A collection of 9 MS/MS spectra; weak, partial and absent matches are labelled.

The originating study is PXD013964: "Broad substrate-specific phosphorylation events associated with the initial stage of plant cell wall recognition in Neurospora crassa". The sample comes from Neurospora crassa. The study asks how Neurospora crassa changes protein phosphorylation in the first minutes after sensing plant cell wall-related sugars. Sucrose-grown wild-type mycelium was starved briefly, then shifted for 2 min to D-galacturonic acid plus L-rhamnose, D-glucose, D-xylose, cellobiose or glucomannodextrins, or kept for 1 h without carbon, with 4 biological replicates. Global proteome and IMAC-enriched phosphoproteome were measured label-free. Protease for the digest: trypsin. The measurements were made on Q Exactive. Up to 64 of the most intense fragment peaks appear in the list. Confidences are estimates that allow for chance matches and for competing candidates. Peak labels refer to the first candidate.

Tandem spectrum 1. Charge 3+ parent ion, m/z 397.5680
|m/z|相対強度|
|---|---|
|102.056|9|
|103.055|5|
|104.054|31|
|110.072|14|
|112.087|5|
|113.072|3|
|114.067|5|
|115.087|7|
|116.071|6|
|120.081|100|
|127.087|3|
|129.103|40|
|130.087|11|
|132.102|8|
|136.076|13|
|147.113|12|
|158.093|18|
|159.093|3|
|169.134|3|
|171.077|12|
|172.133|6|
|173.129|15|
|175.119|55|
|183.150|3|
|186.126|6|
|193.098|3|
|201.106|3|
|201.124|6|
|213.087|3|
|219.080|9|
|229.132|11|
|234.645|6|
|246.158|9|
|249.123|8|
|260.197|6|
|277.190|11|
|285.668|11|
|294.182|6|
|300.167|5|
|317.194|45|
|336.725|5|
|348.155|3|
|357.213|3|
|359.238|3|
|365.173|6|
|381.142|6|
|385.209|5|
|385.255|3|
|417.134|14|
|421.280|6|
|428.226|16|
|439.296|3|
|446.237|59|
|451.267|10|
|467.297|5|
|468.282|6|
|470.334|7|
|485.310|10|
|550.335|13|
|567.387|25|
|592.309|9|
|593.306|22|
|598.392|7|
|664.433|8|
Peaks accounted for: [(175.119, "y1"), (246.158, "y2"), (317.194, "y3"), (446.237, "y4"), (593.306, "y5"), (129.103, "b2++"), (485.310, "b4"), (598.392, "b5"), (158.093, "y1-NH3"), (229.132, "y2-NH3"), (300.167, "y3-NH3"), (428.226, "y4-H2O"), (467.297, "b4-H2O"), (468.282, "b4-NH3"), (234.645, "b4-NH3++"), (348.155, "internal FEA"), (357.213, "internal KLD"), (102.056, "imm. E"), (112.087, "imm. R-NH3"), (120.081, "imm. F")]
Putative IDs:
- KKLDIFEAAR | firm
Modifications: none; Bond coverage: 7 of 9; Precursor neutral mass: 1189.682 Da

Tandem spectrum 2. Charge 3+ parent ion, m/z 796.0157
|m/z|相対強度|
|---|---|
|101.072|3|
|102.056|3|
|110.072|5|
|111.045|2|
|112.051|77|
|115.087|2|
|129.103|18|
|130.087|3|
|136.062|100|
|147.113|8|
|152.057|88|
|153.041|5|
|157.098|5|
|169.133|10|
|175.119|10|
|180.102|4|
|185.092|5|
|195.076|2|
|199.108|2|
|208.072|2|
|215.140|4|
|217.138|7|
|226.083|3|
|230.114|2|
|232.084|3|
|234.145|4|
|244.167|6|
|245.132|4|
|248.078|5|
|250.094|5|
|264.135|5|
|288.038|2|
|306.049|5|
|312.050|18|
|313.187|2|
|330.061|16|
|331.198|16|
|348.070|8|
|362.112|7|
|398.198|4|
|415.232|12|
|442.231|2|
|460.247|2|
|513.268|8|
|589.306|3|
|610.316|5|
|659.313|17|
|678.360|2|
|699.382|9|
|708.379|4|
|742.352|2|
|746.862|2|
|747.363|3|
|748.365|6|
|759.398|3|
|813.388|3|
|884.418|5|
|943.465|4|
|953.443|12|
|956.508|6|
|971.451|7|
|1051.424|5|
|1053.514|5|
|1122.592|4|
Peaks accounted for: [(147.113, "y1"), (234.145, "y2"), (331.198, "y3"), (956.508, "y9"), (659.313, "y12++"), (129.103, "y1-H2O"), (130.087, "y1-NH3"), (313.187, "y3-H2O"), (157.098, "y3-H2O++"), (442.231, "y4-H2O"), (513.268, "y10-H3PO4++"), (1122.592, "y11-H3PO4"), (610.316, "y12-H3PO4++"), (742.352, "b8-H3PO4"), (813.388, "b9-H3PO4"), (884.418, "b10-H3PO4"), (971.451, "b11-H3PO4"), (1051.424, "b11-H2O"), (101.072, "imm. Q"), (102.056, "imm. E")]
Putative IDs:
- ARAESSAS[Phospho]AASPPS[Phospho]PTVAQEPSK | speculative
- ARAESS[Phospho]ASAASPPS[Phospho]PTVAQEPSK | speculative
- ARAES[Phospho]SASAASPPS[Phospho]PTVAQEPSK | speculative
The fragments leave the site open.
Precursor neutral mass: 2385.025 Da

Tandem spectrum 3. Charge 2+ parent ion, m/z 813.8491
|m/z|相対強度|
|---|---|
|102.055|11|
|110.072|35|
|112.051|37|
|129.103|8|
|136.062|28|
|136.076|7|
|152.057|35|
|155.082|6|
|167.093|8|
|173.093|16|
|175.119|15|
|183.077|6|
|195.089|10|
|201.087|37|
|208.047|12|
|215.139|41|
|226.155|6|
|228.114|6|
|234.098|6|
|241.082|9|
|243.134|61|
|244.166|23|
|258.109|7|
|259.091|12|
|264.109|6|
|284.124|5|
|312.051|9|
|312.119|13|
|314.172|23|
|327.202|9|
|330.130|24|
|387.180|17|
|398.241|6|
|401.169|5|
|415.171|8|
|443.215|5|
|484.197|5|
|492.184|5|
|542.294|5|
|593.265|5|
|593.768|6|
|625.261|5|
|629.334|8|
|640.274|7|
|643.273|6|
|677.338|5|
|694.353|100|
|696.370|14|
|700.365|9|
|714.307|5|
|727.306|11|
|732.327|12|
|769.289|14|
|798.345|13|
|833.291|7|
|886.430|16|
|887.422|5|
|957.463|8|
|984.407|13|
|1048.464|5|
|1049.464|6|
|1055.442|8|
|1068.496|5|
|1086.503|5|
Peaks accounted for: [(244.166, "y2"), (640.274, "y6"), (727.306, "y7"), (798.345, "y8"), (984.407, "y10"), (1055.442, "y11"), (243.134, "b2"), (314.172, "b3"), (443.215, "b4"), (129.103, "y1-H2O"), (226.155, "y2-H2O"), (327.202, "y3-H3PO4"), (398.241, "y4-H3PO4"), (542.294, "y6-H3PO4"), (629.334, "y7-H3PO4"), (700.365, "y8-H3PO4"), (886.430, "y10-H3PO4"), (484.197, "y10-NH3++"), (957.463, "y11-H3PO4"), (1086.503, "y12-H3PO4"), (215.139, "a2"), (258.109, "internal EAG"), (312.119, "internal EAE-H2O"), (330.130, "internal EAE"), (401.169, "internal AEEA"), (102.055, "imm. E")]
Putative IDs:
- LEAEEAGEASGSAT[Phospho]PK | good
Modifications: phosphorylation on T14; Bond coverage: 9 of 15; Precursor neutral mass: 1625.684 Da

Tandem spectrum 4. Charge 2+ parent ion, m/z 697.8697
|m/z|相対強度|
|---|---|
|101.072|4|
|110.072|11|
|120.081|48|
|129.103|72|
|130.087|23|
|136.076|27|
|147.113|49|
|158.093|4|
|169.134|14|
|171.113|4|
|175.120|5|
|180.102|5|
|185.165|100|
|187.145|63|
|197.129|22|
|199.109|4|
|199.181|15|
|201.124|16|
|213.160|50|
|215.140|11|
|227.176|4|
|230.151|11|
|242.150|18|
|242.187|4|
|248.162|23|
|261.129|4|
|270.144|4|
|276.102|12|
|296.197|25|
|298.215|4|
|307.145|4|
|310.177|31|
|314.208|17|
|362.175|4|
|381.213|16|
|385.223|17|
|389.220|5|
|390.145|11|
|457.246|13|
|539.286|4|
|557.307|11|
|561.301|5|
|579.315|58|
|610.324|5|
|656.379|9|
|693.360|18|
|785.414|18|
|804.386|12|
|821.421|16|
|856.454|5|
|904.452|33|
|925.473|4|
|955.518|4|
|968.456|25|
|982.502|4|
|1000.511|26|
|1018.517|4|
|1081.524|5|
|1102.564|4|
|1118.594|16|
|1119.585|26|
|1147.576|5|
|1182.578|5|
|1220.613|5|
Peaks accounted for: [(147.113, "y1"), (248.162, "y2"), (539.286, "y5"), (610.324, "y6"), (385.223, "b3"), (557.307, "b5"), (656.379, "b6"), (785.414, "b7"), (856.454, "b8"), (1000.511, "b10"), (1147.576, "b11"), (129.103, "y1-H2O"), (130.087, "y1-NH3"), (230.151, "y2-H2O"), (821.421, "y8-NH3"), (1220.613, "y12-H2O"), (925.473, "b9-H2O"), (982.502, "b10-H2O"), (1119.585, "a11"), (120.081, "imm. F")]
Putative IDs:
- RLDATVEASGFTK | firm
Modifications: none; Bond coverage: 8 of 12; Precursor neutral mass: 1393.725 Da
Probably mixed in: IVTIM[Oxidation]QNPTAYK, charge 2, m/z 697.87; its peaks: b2 213.160, y2 310.177, b3 314.208, y3 381.213, y5 579.315, y6 693.360, y8 968.456

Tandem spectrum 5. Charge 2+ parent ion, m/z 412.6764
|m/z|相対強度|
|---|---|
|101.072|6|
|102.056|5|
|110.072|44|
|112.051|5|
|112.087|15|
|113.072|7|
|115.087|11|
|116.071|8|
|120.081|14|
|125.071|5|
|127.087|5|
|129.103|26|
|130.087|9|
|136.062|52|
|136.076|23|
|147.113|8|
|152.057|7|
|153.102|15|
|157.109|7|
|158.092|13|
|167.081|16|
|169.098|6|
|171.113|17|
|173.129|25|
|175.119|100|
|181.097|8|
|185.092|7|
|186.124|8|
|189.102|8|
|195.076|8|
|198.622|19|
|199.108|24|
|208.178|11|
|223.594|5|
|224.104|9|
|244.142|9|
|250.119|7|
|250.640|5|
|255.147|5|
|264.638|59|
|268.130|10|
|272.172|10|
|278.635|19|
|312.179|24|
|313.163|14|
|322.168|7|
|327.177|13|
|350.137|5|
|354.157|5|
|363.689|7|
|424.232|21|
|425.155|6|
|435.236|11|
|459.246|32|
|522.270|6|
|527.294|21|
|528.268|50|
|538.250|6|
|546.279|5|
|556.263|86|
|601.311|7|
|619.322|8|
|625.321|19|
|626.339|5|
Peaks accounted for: [(175.119, "y1"), (169.098, "b2"), (157.109, "y1-H2O"), (158.092, "y1-NH3"), (363.689, "precursor-H3PO4++"), (112.087, "imm. R-NH3")]
Putative IDs:
- APGAS[Phospho]WR | fair
Precursor neutral mass: 823.338 Da

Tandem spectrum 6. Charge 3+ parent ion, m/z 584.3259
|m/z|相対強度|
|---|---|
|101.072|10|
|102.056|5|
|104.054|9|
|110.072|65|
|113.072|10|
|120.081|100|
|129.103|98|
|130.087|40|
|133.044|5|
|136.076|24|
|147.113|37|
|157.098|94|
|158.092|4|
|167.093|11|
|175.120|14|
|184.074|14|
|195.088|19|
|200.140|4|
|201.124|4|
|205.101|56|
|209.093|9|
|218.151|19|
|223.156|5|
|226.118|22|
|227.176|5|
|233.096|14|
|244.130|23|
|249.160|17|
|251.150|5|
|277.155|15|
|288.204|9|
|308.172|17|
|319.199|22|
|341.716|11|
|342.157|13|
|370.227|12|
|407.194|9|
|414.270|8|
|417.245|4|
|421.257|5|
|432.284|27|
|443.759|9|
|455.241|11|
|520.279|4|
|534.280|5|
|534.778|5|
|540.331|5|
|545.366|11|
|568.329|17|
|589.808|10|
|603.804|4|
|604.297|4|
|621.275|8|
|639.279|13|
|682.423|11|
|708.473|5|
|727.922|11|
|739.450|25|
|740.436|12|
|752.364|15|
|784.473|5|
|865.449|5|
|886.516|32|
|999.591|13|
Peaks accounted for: [(147.113, "y1"), (218.151, "y2"), (319.199, "y3"), (432.284, "y4"), (545.366, "y5"), (682.423, "y6"), (341.716, "y6++"), (739.450, "y7"), (370.227, "y7++"), (886.516, "y8"), (443.759, "y8++"), (999.591, "y9"), (233.096, "b2"), (639.279, "b5"), (752.364, "b6"), (865.449, "b7"), (603.804, "b10++"), (129.103, "y1-H2O"), (130.087, "y1-NH3"), (200.140, "y2-H2O"), (201.124, "y2-NH3"), (414.270, "y4-H2O"), (621.275, "b5-H2O"), (205.101, "a2"), (167.093, "internal GH-CO"), (195.088, "internal GH"), (223.156, "internal HI-CO"), (227.176, "internal LL"), (244.130, "internal DK"), (249.160, "internal YL-CO"), (251.150, "internal HI"), (277.155, "internal YL"), (308.172, "internal GHI"), (342.157, "internal FGH"), (407.194, "internal DKY"), (421.257, "internal GHIL"), (455.241, "internal LFGH"), (520.279, "internal DKYL"), (104.054, "imm. M"), (110.072, "imm. H"), (120.081, "imm. F"), (136.076, "imm. Y")]
Putative IDs:
- TMDKYLLFGHILTAK | firm
Modifications: none; Bond coverage: 11 of 14; Precursor neutral mass: 1749.956 Da

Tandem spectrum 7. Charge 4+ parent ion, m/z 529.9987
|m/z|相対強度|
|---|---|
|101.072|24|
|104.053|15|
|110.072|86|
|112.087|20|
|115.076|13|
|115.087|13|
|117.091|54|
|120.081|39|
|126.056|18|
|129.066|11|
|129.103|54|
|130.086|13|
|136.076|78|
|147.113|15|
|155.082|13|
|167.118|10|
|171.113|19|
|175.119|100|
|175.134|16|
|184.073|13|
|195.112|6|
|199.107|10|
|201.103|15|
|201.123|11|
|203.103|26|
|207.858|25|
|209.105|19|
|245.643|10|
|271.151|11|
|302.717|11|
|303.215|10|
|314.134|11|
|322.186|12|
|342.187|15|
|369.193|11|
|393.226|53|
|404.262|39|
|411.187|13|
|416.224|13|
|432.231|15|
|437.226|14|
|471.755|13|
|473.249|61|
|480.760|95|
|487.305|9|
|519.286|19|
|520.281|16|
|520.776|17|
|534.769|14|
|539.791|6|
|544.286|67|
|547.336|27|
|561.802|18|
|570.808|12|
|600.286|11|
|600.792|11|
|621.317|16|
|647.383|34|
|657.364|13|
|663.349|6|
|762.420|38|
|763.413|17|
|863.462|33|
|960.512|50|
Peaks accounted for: [(203.103, "y2"), (416.224, "y4"), (473.249, "y5"), (544.286, "y6"), (657.364, "y7"), (534.769, "b9-H3PO4++"), (600.286, "b10-H3PO4++"), (271.151, "internal GGR"), (342.187, "internal AGGR"), (104.053, "imm. M"), (110.072, "imm. H"), (112.087, "imm. R-NH3"), (136.076, "imm. Y"), (600.792, "b10-H3PO4++ isotope")]
Putative IDs:
- HRSKS[Phospho]PS[Phospho]LLMYLAGGRPS | tentative
- HRS[Phospho]KS[Phospho]PSLLMYLAGGRPS | speculative
- HRS[Phospho]KSPS[Phospho]LLMYLAGGRPS | speculative
The fragments leave the site open.
Precursor neutral mass: 2115.966 Da

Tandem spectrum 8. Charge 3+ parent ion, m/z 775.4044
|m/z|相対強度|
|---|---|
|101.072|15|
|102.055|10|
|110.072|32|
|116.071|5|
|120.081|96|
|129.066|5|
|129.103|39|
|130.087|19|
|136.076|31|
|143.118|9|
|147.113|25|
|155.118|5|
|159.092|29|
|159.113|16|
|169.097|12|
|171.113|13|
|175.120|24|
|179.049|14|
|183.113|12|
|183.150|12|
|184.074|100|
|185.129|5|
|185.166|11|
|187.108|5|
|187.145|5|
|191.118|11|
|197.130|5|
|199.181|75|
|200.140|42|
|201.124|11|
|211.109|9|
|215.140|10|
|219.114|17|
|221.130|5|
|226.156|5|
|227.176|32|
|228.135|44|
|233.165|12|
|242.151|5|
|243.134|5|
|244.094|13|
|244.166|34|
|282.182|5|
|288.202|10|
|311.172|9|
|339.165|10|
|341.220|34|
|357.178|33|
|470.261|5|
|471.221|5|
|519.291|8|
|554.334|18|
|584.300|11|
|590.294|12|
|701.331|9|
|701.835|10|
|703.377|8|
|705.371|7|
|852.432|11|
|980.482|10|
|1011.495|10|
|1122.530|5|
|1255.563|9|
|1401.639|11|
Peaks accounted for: [(147.113, "y1"), (244.166, "y2"), (590.294, "y5"), (703.377, "y6"), (1011.495, "y9"), (1401.639, "y12"), (701.331, "y12++"), (227.176, "b2"), (341.220, "b3"), (129.103, "y1-H2O"), (130.087, "y1-NH3"), (226.156, "y2-H2O"), (221.130, "y4-H2O++"), (1122.530, "y10-NH3"), (199.181, "a2"), (339.165, "internal NLE-H2O"), (357.178, "internal NLE"), (470.261, "internal INLE"), (471.221, "internal NLEN"), (101.072, "imm. Q"), (102.055, "imm. E"), (110.072, "imm. H"), (120.081, "imm. F"), (701.835, "y12++ isotope")]
Putative IDs:
- LINLENLIFDQGNHLMTNPK | good
Modifications: none; Bond coverage: 8 of 19; Precursor neutral mass: 2323.191 Da

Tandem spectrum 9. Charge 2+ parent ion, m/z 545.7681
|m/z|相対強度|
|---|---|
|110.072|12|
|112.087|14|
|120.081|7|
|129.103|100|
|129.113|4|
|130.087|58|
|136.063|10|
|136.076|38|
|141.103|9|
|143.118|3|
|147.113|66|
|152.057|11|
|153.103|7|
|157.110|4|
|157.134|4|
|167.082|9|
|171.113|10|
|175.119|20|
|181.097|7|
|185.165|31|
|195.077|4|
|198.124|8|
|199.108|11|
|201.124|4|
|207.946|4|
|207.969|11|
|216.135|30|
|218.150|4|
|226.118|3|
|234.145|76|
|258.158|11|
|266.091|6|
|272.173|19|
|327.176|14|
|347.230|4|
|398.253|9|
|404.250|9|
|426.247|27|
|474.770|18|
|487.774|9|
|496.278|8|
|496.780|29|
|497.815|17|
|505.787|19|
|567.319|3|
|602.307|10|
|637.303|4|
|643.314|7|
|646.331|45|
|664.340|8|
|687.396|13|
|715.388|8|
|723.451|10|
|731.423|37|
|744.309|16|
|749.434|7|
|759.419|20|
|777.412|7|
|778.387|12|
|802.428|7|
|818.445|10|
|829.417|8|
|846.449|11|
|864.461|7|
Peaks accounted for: [(147.113, "y1"), (234.145, "y2"), (347.230, "y3"), (404.250, "y4"), (567.319, "y5"), (258.158, "b2"), (744.309, "b6"), (129.103, "y1-H2O"), (130.087, "y1-NH3"), (216.135, "y2-H2O"), (327.176, "b3-H3PO4"), (426.247, "b4-H3PO4"), (646.331, "b6-H3PO4"), (759.419, "b7-H3PO4"), (846.449, "b8-H3PO4"), (129.113, "a1"), (496.780, "precursor-H3PO4++"), (143.118, "internal GL-CO"), (171.113, "internal GL"), (201.124, "internal LS"), (112.087, "imm. R-NH3"), (136.076, "imm. Y")]
Putative IDs:
- RTS[Phospho]VYGLSK | good
Modifications: phosphorylation on S3; Bond coverage: 6 of 8; Precursor neutral mass: 1089.522 Da